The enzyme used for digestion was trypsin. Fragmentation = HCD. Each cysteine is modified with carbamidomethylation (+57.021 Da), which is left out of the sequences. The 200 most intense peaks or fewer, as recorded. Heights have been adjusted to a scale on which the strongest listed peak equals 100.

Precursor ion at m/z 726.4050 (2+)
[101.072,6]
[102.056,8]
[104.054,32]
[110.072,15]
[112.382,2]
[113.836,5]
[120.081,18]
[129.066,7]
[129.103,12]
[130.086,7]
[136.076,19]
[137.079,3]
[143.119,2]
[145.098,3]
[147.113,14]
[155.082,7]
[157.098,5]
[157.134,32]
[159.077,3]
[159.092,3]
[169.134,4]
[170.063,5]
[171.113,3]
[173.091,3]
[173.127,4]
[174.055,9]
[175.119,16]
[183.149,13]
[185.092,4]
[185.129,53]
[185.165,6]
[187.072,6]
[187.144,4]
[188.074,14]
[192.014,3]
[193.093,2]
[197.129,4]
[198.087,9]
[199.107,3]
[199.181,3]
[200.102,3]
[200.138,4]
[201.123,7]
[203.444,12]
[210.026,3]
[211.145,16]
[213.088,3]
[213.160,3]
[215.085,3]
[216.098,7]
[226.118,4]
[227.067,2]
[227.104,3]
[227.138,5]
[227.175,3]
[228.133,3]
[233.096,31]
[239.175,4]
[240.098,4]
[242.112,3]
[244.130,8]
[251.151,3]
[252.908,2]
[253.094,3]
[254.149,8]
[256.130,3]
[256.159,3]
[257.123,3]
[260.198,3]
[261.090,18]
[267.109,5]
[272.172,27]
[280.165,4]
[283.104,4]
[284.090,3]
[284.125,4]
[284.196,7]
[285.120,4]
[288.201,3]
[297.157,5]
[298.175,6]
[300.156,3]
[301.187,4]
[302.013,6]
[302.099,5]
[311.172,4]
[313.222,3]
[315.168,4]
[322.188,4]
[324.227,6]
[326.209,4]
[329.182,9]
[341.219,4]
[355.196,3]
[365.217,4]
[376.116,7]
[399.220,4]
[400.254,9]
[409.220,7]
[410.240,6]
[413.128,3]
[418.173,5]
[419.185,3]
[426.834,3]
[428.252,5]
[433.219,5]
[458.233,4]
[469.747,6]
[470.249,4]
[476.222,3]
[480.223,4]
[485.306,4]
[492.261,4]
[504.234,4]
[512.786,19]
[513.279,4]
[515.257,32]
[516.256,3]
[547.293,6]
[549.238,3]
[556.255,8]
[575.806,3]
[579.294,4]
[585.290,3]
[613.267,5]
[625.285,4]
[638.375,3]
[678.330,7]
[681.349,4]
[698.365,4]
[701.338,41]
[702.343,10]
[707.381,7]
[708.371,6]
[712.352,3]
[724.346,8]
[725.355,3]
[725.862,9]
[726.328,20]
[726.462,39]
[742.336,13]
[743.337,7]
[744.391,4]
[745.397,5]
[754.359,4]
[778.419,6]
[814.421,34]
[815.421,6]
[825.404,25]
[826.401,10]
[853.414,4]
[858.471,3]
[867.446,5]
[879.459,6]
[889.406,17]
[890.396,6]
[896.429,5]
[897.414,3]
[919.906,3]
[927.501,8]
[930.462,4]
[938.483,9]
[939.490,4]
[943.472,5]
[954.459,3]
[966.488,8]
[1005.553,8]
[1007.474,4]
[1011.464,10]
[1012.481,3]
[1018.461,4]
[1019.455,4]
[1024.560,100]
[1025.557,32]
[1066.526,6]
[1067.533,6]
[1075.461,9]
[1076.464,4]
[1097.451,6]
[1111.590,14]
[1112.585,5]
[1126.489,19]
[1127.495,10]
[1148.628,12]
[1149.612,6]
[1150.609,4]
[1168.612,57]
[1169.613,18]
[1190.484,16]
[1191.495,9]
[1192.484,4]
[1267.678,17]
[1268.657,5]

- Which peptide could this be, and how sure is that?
  ALVGSPIIWGGEPR (very high, 99%)

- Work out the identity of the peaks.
  102.056: immonium E, 157.134: a2, 159.092: immonium W, 175.119: y1, 185.129: b2, 226.118: int. VGS-H2O, 242.112: int. GSP, 244.130: int. VGS, 272.172: y2, 280.165: int. SPI-H2O, 284.125: int. GEP, 284.196: b3, 298.175: int. SPI, 313.222: a4, 324.227: int. PII, 341.219: b4, 355.196: int. GSPI, 400.254: a5, 410.240: b5-H2O, 428.252: b5, 458.233: y4, 512.786: y9²⁺, 515.257: y5, 516.256: y5 iso1, 547.293: y10-H2O²⁺, 575.806: y11-H2O²⁺, 701.338: y6, 702.343: y6 iso1, 814.421: y7, 815.421: y7 iso1, 927.501: y8, 1024.560: y9, 1025.557: y9 iso1, 1111.590: y10, 1112.585: y10 iso1, 1168.612: y11, 1169.613: y11 iso1, 1267.678: y12

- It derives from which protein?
  Acyl-coenzyme A thioesterase 1 (ACOT1, Q86TX2), residues 376 to 389; the same sequence is also encoded elsewhere (other genes: 1).

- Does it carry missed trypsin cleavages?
  The peptide contains none.